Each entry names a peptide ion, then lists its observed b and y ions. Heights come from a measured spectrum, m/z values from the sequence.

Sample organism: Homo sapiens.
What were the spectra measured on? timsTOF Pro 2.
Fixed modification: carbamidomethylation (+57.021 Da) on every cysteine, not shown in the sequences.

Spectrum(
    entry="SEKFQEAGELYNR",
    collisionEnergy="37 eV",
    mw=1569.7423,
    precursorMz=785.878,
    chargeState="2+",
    m_z=[345.177,452.225,492.245,565.309,620.304,749.346,751.373,820.384,822.410,951.453,1006.448,1079.512,1226.580,1282.595,1354.675],
    y=[13,14,50,33,33,40,35,13,100,71,13,35,13,60,31],
    ion=["b3","y3","b4","y4","b5","b6","y6","b7","y7","y8","b9","y9","y10","b11","y11"]
)

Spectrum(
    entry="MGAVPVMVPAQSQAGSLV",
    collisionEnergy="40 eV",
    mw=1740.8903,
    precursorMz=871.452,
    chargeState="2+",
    m_z=[189.069,231.170,260.106,318.202,359.175,446.261,456.228,555.296,574.320,661.352,686.336,785.405,860.447,957.500,1056.568,1081.553,1296.644,1383.730,1482.798,1511.734],
    y=[13,34,38,18,49,12,21,49,12,14,100,49,21,63,6,37,13,24,13,20],
    ion=["b2","y2","b3","y3","b4","y5","b5","b6","y6","y7","b7","b8","y9","y10","y11","b11","b13","y14","y15","b16"]
)

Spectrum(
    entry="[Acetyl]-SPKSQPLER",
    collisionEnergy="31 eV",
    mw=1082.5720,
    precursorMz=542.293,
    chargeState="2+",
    m_z=[227.103,304.162,417.246,514.298,642.357,667.341,729.389,780.425,857.484],
    y=[34,42,55,36,63,29,100,27,53],
    ion=["b2","y2","y3","y4","y5","b6","y6","b7","y7"]
)

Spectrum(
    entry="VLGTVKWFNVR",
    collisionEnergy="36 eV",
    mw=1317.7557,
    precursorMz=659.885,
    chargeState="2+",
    m_z=[213.160,371.229,535.299,721.378,849.473,948.541,1106.611,1219.695],
    y=[73,81,32,100,70,40,60,14],
    ion=["b2","b4","y4","y5","y6","y7","y9","y10"]
)

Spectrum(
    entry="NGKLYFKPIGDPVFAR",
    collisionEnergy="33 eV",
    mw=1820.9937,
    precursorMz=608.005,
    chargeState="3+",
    m_z=[393.224,413.251,437.743,492.293,531.311,576.314,589.346,617.335,623.851,704.373,705.382,761.394,874.478,971.531,1099.626],
    y=[14,39,26,27,52,75,100,36,64,47,75,13,42,40,52],
    ion=["y3","b4","y8^2","y4","b9^2","b5","y5","b11^2","y11^2","y6","y12^2","y7","y8","y9","y10"]
)

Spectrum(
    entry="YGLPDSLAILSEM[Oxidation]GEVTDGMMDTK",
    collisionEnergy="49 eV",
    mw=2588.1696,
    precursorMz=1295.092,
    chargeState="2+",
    m_z=[363.187,494.228,682.290,898.365,1459.575,1546.607,1592.751],
    y=[79,76,17,100,36,34,21],
    ion=["y3","y4","y6","y8","y13","y14","b15"]
)

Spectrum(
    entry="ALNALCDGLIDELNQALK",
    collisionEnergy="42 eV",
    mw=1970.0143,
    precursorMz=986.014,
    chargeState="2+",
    m_z=[260.197,331.234,370.208,483.293,928.456,1043.573],
    y=[59,66,100,41,41,69],
    ion=["y2","y3","b4","b5","b9","y9"]
)

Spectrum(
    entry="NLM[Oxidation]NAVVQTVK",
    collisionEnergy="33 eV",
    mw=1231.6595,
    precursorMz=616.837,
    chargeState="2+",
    m_z=[475.287,560.250,574.356,659.318,673.424,1005.540],
    y=[90,100,92,20,34,52],
    ion=["y4","b5","y5","b6","y6","y9"]
)

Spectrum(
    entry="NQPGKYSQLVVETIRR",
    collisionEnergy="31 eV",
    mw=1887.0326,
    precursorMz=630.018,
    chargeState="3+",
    m_z=[243.109,397.183,444.304,493.311,545.352,558.296,600.857,674.394,682.388,688.341,746.436,773.463,774.946,823.473,857.468,872.531,985.615,1016.516],
    y=[57,46,20,20,18,45,24,8,52,45,27,26,71,100,10,9,21,28],
    ion=["b2","b4","y3","y8^2","y4","b10^2","y10^2","y5","y11^2","b6","y12^2","y6","y13^2","y14^2","b15^2","y7","y8","b9"]
)

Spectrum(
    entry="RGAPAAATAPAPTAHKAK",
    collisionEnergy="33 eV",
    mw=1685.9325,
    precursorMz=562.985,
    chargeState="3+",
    m_z=[285.167,382.220,453.257,460.769,483.304,496.288,516.783,524.294,554.341,595.331,653.367,696.379,752.441,767.416,823.478,920.531],
    y=[30,86,37,49,17,28,30,100,33,32,40,67,59,59,15,14],
    ion=["b3","b4","b5","y9^2","y4","y10^2","b12^2","b6","y5","b7","y14^2","b8","y7","b9","y8","y9"]
)

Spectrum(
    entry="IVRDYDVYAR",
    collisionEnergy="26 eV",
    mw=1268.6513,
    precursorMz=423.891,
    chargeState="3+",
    m_z=[246.156,369.261,381.693,409.219,484.288,508.288,529.257,578.791,623.315,647.351,762.378,861.446,901.405],
    y=[20,45,22,100,24,9,54,52,34,20,56,20,18],
    ion=["y2","b3","b6^2","y3","b4","y4","y8^2","y9^2","y5","b5","b6","b7","y7"]
)

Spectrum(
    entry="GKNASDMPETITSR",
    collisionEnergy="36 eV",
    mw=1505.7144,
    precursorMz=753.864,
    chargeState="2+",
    m_z=[300.167,363.199,371.204,458.236,476.283,573.263,577.330,704.303,706.373,803.426,930.399,934.466,1049.493,1136.525,1144.530,1207.562,1321.605],
    y=[67,36,61,70,34,73,30,10,20,99,34,90,26,53,10,21,100],
    ion=["b3","y3","b4","b5","y4","b6","y5","b7","y6","y7","b9","y8","y9","y10","b11","y11","y12"]
)

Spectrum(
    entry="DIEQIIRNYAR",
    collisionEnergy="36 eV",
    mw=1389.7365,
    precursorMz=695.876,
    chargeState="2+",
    m_z=[229.118,358.161,486.219,523.262,679.363,792.448,1145.595,1216.632],
    y=[20,100,15,45,35,66,56,70],
    ion=["b2","b3","b4","y4","y5","y6","b9","b10"]
)

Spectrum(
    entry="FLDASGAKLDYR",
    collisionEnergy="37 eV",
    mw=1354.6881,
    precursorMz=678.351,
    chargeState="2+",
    m_z=[261.160,338.182,376.187,566.293,591.277,694.388,765.425,822.447,909.479,980.516,1018.520,1095.543],
    y=[42,79,100,69,47,67,28,53,36,32,50,58],
    ion=["b2","y2","b3","y4","b6","y5","y6","y7","y8","y9","b10","y10"]
)